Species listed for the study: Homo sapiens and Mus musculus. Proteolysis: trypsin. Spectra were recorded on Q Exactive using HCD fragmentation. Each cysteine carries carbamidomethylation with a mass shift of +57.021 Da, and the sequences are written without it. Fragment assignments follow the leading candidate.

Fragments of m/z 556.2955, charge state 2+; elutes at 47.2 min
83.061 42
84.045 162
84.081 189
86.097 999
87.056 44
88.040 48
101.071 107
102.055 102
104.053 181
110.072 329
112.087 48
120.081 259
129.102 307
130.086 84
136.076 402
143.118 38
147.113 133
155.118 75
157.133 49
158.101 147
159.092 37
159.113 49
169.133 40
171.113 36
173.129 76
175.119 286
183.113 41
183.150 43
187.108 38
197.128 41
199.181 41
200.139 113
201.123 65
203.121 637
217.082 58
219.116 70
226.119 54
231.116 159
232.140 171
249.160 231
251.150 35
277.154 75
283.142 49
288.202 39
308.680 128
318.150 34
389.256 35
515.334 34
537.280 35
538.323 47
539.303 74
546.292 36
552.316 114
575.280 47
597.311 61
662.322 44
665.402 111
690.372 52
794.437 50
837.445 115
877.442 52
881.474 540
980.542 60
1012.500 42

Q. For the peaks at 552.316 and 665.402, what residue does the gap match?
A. Delta = 113.086; match: leucine or isoleucine (L/I) (residue mass 113.084).

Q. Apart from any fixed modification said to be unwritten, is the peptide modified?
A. No modifications to list.

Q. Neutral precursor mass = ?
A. In daltons, 1110.576, from (m/z − 1.00728) × 2.

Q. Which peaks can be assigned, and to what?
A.
175.119 y1
389.256 y3
552.316 y4
665.402 y5
794.437 y6
881.474 y7
980.542 y8
231.116 b2
318.150 b3
203.121 a2
159.113 int. VS-CO
187.108 int. VS
217.082 int. SE
249.160 int. IY-CO
277.154 int. IY
84.045 imm E-H2O
86.097 imm L/I
102.055 imm E
104.053 imm M
112.087 imm R-NH3
136.076 imm Y

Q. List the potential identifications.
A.
- MVSEIYLTR (very strong)